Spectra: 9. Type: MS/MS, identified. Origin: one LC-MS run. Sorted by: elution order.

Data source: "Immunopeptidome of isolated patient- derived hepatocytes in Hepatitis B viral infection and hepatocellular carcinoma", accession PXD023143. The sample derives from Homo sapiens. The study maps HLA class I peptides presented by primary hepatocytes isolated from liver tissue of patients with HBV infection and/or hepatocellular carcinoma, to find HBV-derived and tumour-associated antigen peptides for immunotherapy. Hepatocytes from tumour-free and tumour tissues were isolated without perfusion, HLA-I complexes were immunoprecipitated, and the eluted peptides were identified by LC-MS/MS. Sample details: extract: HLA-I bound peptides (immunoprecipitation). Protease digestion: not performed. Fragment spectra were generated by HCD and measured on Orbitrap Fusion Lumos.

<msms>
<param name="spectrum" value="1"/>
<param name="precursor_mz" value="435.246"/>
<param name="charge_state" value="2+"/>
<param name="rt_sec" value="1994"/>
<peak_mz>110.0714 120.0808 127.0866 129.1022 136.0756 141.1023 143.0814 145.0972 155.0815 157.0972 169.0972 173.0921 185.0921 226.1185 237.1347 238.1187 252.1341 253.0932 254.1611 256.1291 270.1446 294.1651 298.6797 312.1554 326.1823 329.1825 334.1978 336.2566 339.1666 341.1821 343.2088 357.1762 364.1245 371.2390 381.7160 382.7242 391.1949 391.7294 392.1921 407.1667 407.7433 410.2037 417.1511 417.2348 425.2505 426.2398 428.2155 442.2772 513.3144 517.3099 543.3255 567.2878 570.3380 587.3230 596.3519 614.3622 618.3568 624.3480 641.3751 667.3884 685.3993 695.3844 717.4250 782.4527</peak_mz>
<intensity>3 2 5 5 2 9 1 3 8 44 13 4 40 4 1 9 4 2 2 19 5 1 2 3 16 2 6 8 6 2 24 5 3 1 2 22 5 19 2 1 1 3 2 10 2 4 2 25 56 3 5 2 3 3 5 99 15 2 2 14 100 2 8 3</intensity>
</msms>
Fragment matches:
141.10  int. PA-CO
145.10  int. AT-CO
155.08  int. AT-H2O
157.10  a2
169.10  int. PA
173.09  int. AT
185.09  b2
238.12  b3-H2O
252.13  int. PAT-H2O
254.16  int. PR
256.13  b3
270.14  int. PAT
298.68  y6-H2O++
326.18  y3-NH3
329.18  a4
334.20  y7-H2O++
339.17  b4-H2O
341.18  int. PATA
343.21  y3
357.18  b4
381.72  b8-H2O++
382.72  y8-H2O++
391.73  y8++
410.20  b5-H2O
425.25  y4-NH3
426.24  prec-H2O++
428.22  b5
442.28  y4
513.31  y5
596.35  y6-H2O
614.36  y6
667.39  y7-H2O
685.40  y7
782.45  y8
Suggested sequence: SPATAVPRA - very strong, 99%
Theoretical neutral mass: 868.4767 Da; Backbone bonds with an ion: 6 of 8; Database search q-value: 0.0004; Species: Homo sapiens; Residues whose order the peaks leave open: P7-A9

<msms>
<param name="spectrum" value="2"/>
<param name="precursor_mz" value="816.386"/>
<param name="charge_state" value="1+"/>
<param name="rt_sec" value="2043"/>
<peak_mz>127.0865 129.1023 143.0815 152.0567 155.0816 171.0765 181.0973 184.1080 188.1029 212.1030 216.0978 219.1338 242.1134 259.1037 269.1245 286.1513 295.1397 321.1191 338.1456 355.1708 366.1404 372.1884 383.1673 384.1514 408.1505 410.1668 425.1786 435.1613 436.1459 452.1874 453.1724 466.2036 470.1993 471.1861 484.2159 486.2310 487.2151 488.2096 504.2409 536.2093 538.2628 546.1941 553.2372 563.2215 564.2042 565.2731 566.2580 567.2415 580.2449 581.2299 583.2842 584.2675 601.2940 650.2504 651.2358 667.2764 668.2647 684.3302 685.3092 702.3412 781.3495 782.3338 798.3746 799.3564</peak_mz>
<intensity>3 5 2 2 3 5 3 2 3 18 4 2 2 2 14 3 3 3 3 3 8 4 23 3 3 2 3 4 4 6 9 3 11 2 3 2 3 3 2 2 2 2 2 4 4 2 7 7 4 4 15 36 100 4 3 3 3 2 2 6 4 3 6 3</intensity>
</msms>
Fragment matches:
184.11  int. PN-CO
188.10  a2
212.10  int. PN
216.10  b2
219.13  y2
259.10  int. GNS
269.12  int. PNG
372.19  y4-H2O
383.17  int. PNGN
410.17  b4-NH3
466.20  b5-H2O
470.20  int. PNGNS
484.22  b5
486.23  y5-H2O
487.22  y5-NH3
504.24  y5
580.24  b6-H2O
581.23  b6-NH3
583.28  y6-H2O
584.27  y6-NH3
601.29  y6
667.28  b7-H2O
668.26  b7-NH3
684.33  y7-H2O
685.31  y7-NH3
702.34  y7
798.37  prec-H2O
799.36  prec-NH3
Suggested sequence: NTPNGNSL - very strong, 99%
Theoretical neutral mass: 815.3773 Da; Backbone bonds with an ion: 5 of 7; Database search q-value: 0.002; Species: Homo sapiens; Residues whose order the peaks leave open: N4-G5, S7-L8

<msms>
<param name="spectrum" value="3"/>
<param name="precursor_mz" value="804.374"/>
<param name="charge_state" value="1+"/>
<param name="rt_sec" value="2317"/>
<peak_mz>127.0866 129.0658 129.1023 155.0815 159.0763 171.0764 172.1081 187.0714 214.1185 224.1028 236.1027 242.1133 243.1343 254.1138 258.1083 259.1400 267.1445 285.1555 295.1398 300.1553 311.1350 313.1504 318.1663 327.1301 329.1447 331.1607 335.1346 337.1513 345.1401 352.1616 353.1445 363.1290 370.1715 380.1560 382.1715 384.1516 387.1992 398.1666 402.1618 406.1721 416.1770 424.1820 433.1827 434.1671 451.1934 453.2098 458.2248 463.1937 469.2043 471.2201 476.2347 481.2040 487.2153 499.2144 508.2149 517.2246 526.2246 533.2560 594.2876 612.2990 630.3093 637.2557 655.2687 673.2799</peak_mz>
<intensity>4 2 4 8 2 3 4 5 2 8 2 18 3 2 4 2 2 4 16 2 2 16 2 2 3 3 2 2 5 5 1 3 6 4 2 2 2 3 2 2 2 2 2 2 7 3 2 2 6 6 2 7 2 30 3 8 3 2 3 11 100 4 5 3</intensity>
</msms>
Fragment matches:
224.10  int. SPG-H2O
242.11  int. SPG
243.13  y2-H2O
258.11  int. AGE
300.16  y3-H2O
311.14  b4-H2O
313.15  int. PGSA
318.17  y3
329.14  b4
345.14  int. SAGE
370.17  int. PGSAG
398.17  b5-H2O
416.18  b5
458.22  y5-H2O
469.20  b6-H2O
476.23  y5
487.22  b6
499.21  int. PGSAGE
526.22  b7-H2O
533.26  y6
612.30  y7-H2O
630.31  y7
655.27  b8-H2O
673.28  b8
Suggested sequence: SSPGSAGEL - very strong, 99%
Theoretical neutral mass: 803.3661 Da; Backbone bonds with an ion: 6 of 8; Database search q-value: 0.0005; Species: Homo sapiens; Residues whose order the peaks leave open: G7-E8

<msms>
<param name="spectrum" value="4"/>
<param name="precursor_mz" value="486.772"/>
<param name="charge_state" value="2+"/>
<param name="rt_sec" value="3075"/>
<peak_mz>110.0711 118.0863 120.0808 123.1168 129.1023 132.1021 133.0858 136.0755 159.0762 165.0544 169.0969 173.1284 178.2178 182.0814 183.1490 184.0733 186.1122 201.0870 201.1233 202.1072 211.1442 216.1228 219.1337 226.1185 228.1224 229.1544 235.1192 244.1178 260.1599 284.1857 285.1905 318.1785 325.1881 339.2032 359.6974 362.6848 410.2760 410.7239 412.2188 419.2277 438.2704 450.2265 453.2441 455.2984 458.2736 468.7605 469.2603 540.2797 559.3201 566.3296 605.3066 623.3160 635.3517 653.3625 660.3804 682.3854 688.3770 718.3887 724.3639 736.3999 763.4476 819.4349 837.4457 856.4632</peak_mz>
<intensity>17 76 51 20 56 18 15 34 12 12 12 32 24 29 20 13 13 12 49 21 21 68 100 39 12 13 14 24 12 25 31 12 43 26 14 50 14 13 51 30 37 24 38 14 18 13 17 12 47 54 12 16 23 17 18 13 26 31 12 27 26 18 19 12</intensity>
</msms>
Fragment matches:
118.09  y1
183.15  a2
201.12  y2-H2O
211.14  b2
219.13  y2
325.19  int. PQV
339.20  b3
410.28  a4
438.27  b4
453.24  int. PQVQ
540.28  int. PQVQS
566.33  b5
635.35  b6-H2O
653.36  b6
736.40  b7-H2O
837.45  b8-H2O
Suggested sequence: LPQVQSTTV - very strong, 98%
Theoretical neutral mass: 971.5288 Da; Backbone bonds with an ion: 7 of 8; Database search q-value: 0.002; Species: Homo sapiens; Residues whose order the peaks leave open: L1-P2

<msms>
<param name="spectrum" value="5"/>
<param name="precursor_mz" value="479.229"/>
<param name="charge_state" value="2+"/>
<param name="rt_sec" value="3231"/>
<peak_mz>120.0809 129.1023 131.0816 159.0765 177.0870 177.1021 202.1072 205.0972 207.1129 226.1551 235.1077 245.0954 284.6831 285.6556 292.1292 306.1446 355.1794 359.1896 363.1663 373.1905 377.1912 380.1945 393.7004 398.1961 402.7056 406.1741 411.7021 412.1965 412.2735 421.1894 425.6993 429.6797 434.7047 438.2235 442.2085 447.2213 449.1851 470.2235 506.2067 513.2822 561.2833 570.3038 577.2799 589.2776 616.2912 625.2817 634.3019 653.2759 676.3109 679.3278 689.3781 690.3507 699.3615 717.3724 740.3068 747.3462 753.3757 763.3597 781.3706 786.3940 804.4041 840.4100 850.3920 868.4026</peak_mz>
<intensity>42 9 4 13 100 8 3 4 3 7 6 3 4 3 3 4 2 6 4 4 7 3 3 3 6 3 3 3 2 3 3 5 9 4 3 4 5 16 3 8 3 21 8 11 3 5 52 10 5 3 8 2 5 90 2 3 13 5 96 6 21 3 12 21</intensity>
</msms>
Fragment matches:
120.08  F immonium
159.08  y2-H2O
177.09  y2
177.10  int. GF-CO
205.10  int. GF
207.11  int. FS-CO
226.16  b2
235.11  int. FS
245.10  int. PM[+15.9949]
292.13  int. GFS
306.14  y3-H2O
355.18  b3-H2O
363.17  y4-H2O
373.19  b3
425.70  b8-H2O++
434.70  b8++
449.19  int. PM[+15.9949]GF
470.22  prec-H2O++
506.21  int. PM[+15.9949]GFG
513.28  b5-CH4SO
570.30  b6-CH4SO
577.28  b5
616.29  b6-H2O
634.30  b6
653.28  int. PM[+15.9949]GFGF
717.37  b7-CH4SO
753.38  a7
763.36  b7-H2O
781.37  b7
804.40  b8-CH4SO
840.41  a8
850.39  b8-H2O
868.40  b8
Suggested sequence: KPM[+15.9949]GFGFSA - very strong, 99%
Theoretical neutral mass: 956.4426 Da; Backbone bonds with an ion: 6 of 8; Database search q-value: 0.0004; Species: Homo sapiens; Residues whose order the peaks leave open: K1-P2, G4-F5

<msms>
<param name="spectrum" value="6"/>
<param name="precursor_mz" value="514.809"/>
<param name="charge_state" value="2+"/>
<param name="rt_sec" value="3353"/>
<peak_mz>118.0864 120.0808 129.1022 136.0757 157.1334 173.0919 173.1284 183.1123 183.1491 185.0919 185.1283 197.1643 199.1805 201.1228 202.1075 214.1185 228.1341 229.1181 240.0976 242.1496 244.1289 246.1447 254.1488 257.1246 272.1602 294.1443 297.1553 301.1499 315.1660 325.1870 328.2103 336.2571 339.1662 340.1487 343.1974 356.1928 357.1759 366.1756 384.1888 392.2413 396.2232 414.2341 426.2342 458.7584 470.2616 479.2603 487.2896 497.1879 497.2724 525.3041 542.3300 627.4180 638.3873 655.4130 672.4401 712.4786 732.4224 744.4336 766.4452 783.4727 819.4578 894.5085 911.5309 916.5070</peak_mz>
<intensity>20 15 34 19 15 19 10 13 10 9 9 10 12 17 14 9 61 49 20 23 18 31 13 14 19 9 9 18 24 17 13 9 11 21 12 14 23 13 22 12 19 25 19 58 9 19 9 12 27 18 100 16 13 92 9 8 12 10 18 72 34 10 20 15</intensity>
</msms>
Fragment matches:
118.09  y1
228.13  y2-H2O
229.12  y2-NH3
246.14  y2
297.16  int. LSN-H2O
301.15  int. SNV
315.17  int. LSN
328.21  b6++
356.19  y3-H2O
357.18  y3-NH3
392.24  b7++
414.23  int. LSNV
426.23  b4-NH3
470.26  y4-NH3
487.29  y4
525.30  b5-NH3
542.33  b5
627.42  a6
638.39  b6-NH3
655.41  b6
766.45  b7-NH3
783.47  b7
894.51  b8-NH3
911.53  b8
Suggested sequence: KLSNVLQQV - very strong, 99%
Theoretical neutral mass: 1027.6026 Da; Backbone bonds with an ion: 4 of 8; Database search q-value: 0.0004; Species: Homo sapiens; Residues whose order the peaks leave open: K1-V5

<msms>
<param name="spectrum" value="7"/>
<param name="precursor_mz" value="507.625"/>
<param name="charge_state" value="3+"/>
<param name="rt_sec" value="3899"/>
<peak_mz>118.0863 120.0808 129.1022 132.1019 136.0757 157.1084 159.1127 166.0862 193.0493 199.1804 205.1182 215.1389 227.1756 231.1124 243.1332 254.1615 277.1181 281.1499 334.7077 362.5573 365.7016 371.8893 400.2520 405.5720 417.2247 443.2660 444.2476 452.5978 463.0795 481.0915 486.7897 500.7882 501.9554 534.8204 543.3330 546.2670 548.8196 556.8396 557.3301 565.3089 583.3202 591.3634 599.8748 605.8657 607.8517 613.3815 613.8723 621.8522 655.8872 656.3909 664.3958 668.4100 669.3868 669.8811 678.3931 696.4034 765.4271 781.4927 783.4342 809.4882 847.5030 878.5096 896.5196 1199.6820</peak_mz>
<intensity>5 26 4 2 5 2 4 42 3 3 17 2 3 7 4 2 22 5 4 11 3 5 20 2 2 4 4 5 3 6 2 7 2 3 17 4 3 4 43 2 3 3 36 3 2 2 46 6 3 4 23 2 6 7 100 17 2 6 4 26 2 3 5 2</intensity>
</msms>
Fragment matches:
120.08  F immonium
136.08  Y immonium
166.09  y1
199.18  int. LI-CO
215.14  int. IE-CO
227.18  int. LI
243.13  int. IE
254.16  b2
277.12  y2-H2O
417.22  b3
444.25  b7++
500.79  b8++
546.27  b4
548.82  b9-NH3++
557.33  b9++
613.87  b10++
669.39  b11-H2O++
669.88  b11-NH3++
678.39  b11++
847.50  y7
Suggested sequence: RPYEKGRLIIEF - very strong, 99%
Theoretical neutral mass: 1519.8511 Da; Backbone bonds with an ion: 9 of 11; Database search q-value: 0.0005; Species: Homo sapiens; Residues whose order the peaks leave open: R1-P2, G6-R7

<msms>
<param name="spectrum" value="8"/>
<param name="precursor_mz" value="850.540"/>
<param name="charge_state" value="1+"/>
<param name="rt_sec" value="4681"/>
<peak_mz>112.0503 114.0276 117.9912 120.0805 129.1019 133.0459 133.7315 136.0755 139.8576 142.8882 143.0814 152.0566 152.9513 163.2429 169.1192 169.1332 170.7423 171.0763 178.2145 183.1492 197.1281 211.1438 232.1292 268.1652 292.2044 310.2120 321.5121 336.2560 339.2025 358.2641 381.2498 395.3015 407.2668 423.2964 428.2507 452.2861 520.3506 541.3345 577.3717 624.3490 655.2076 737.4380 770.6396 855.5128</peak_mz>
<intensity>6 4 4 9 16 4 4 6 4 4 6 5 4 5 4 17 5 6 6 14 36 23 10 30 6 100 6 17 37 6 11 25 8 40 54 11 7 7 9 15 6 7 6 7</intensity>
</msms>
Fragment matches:
143.08  y2-H2O
169.13  int. PV-CO
183.15  a2
197.13  int. PV
211.14  b2
232.13  y3
268.17  int. PVA
310.21  b3
339.20  int. PVAA
381.25  int. LPVA
395.30  a4
407.27  int. PVLP
423.30  b4
428.25  y5
520.35  b5
541.33  y6
577.37  int. PVLPVA
Suggested sequence: LPVLPVAAA - very strong, 98%
Theoretical neutral mass: 849.5324 Da; Backbone bonds with an ion: 5 of 8; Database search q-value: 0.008; Species: Homo sapiens; Residues whose order the peaks leave open: L1-P2

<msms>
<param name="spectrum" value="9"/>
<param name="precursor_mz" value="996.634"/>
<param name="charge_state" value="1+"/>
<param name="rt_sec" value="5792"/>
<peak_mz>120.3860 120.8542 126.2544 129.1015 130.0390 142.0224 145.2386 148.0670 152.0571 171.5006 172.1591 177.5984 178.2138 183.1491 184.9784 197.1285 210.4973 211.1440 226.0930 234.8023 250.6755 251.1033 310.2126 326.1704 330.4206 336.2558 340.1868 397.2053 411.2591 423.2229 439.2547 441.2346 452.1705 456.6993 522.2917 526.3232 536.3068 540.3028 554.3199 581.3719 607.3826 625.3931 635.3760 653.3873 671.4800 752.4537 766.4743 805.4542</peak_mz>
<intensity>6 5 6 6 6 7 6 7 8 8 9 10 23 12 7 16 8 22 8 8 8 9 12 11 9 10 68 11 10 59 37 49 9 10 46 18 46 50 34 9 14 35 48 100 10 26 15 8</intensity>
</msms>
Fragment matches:
197.13  b2
310.21  b3
340.19  int. PLE
411.26  a4
439.25  b4
441.23  int. PLET
522.29  b5-H2O
540.30  b5
554.32  int. PLETI
625.39  a6
635.38  b6-H2O
653.39  b6
752.45  b7
Suggested sequence: VPLETIVII - very strong, 99%
Theoretical neutral mass: 995.6267 Da; Backbone bonds with an ion: 6 of 8; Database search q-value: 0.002; Species: Homo sapiens; Residues whose order the peaks leave open: V1-P2